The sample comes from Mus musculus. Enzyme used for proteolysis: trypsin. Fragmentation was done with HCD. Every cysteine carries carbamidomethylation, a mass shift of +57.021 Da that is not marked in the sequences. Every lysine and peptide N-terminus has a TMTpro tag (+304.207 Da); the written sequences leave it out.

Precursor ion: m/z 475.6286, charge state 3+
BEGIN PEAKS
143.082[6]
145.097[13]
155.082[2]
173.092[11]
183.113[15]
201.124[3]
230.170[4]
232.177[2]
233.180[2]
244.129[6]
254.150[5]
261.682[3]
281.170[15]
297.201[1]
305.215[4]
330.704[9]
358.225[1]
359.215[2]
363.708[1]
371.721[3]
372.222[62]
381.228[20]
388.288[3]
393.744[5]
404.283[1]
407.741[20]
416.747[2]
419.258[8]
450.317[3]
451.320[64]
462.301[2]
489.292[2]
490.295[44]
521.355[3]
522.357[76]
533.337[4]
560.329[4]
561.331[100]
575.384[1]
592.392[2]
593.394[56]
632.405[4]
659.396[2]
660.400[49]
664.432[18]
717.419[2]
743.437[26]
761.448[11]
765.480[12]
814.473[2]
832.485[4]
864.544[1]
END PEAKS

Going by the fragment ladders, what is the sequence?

From precursor m/z 475.6286 and charge 3+, the neutral mass comes to 1423.864 Da.

y ions in order from the C-terminus, measured from water plus a proton (19.018):
y1 451.320: +432.302 = K(+304.21)
y2 522.357: +71.037 = A
y3 593.394: +71.037 = A
y4 664.432: +71.038 = A
y5 765.480: +101.048 = T
y6 864.544: +99.064 = V
Spacing between the final y ion and MH+: 560.33 = possibly Q + Q, after taking off the terminal +304.21

Beginning at a proton (1.007), read the b ions from the N-terminus:
b1 419.258: +418.251 = N with the terminal +304.21
b2 490.295: +71.037 = A
b3 561.331: +71.036 = A
b4 660.400: +99.069 = V
b5 761.448: +101.048 = T
b6 832.485: +71.037 = A
Delta (MH+ - H2O - last b): 574.38 = unidentified residues

Peptide matched to the spectrum: NAAVTAAAK, computed mass 1423.864 Da.

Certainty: 99%
Peak identities:
561.33: b(3)
522.36: y(2)
451.32: y(1)
593.39: y(3)
660.40: b(4)
490.30: b(2)
743.44: b(5)-H2O
664.43: y(4)
183.11: internal VT-H2O
145.10: internal TA-CO
765.48: y(5)
173.09: internal TA
761.45: b(5)
419.26: b(1)
143.08: internal AA
244.13: internal TAA
533.34: a(3)
632.41: a(4)
305.22: intact tag
832.49: b(6)
201.12: internal VT
261.68: y(2)++
814.47: b(6)-H2O
462.30: a(2)
155.08: internal TA-H2O
575.38: y(3)-H2O
297.20: y(3)++
864.54: y(6)